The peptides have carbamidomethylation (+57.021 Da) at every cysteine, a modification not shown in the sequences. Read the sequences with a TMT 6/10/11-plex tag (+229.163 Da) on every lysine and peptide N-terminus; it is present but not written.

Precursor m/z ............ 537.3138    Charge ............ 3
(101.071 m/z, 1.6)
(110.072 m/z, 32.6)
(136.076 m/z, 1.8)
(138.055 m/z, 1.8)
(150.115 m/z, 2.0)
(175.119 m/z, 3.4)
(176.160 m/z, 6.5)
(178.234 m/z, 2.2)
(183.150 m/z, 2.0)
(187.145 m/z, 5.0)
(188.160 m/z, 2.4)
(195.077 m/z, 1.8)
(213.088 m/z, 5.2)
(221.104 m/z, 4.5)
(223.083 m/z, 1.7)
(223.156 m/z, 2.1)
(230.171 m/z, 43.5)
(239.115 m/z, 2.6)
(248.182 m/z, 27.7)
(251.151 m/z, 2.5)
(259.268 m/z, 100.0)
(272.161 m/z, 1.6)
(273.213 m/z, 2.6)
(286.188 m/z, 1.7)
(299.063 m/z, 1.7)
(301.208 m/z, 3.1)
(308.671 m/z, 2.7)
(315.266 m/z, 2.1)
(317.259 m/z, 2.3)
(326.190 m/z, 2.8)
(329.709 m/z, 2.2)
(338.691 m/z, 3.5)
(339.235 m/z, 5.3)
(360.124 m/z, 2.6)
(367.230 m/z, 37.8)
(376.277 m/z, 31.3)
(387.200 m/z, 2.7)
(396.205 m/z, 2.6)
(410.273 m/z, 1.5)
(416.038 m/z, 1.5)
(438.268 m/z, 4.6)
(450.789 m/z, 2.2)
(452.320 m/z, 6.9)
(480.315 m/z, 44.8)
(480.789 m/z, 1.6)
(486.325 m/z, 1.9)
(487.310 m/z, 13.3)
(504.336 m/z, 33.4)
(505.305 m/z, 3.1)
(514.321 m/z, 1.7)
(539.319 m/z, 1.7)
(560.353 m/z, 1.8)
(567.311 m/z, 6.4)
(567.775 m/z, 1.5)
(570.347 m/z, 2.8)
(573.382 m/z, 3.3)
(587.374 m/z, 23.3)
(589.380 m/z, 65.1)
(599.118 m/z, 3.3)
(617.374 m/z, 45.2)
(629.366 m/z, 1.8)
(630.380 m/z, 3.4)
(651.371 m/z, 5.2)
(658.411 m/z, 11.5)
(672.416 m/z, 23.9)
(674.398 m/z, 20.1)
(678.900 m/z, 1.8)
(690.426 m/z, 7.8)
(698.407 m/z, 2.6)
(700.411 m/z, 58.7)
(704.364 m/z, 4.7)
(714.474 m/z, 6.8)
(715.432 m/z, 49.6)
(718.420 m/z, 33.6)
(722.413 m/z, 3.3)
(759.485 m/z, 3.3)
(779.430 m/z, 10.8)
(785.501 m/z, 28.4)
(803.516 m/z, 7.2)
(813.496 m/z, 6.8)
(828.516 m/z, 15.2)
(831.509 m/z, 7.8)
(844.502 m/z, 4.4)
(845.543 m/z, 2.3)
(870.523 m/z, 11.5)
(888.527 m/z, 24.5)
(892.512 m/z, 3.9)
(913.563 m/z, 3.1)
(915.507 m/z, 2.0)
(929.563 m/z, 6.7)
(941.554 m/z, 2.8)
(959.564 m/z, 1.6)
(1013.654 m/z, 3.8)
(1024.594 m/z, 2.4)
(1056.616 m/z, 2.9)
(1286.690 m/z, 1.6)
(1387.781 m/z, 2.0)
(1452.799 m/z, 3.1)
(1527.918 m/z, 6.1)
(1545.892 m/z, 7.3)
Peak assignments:
ion	m/z
y1+	376.28
y2+	504.34
y3+	651.37
y3++	326.19
y4+	722.41
y5+	779.43
y6+	892.51
b1+	367.23
b2+	480.32
b3+	617.37
b4+	718.42
b5+	831.51
b6+	888.53
b7+	959.56
y2-H2O+	486.33
y2-NH3+	487.31
y3-CH4SO+	587.37
y4-CH4SO+	658.41
y5-CH4SO+	715.43
y6-CH4SO+	828.52
y7-CH4SO+	929.56
b4-H2O+	700.41
b5-H2O+	813.50
b6-H2O+	870.52
b7-H2O+	941.55
a1+	339.24
a2+	452.32
a3+	589.38
a4+	690.43
a5+	803.52
internal HT-H2O	221.10
internal LH-CO	223.16
internal HT	239.12
internal LH	251.15
internal TLG	272.16
imm(Q)	101.07
imm(H)	110.07
intact tag	230.17
Sequences that fit:
* HLHTLGAM[+15.9949]QK | 99%
Elemental formula: C65[13C]8H122N18[15N]2O18S; Theoretical neutral mass: 1608.9176 Da; Precursor error: +1.2 ppm; Explained intensity: 65%; Cleavages seen: 9 of 9; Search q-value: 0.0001; Source protein: Spore coat protein SA (cotSA, P46915); Position in protein: 244-253; Taxon: Bacillus subtilis; Order taken from the database: none

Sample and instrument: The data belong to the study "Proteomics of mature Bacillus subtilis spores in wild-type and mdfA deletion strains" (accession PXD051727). The sample material stems from Bacillus subtilis PY79. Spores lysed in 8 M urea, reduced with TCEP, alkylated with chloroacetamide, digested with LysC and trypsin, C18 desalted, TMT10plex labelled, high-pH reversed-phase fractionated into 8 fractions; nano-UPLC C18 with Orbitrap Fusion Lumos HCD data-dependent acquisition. Conditions of this sample: strain: PY79; material: mature spores; extract: high pH reversed-phase peptide fraction; fraction: 4. Cleavage enzyme: trypsin.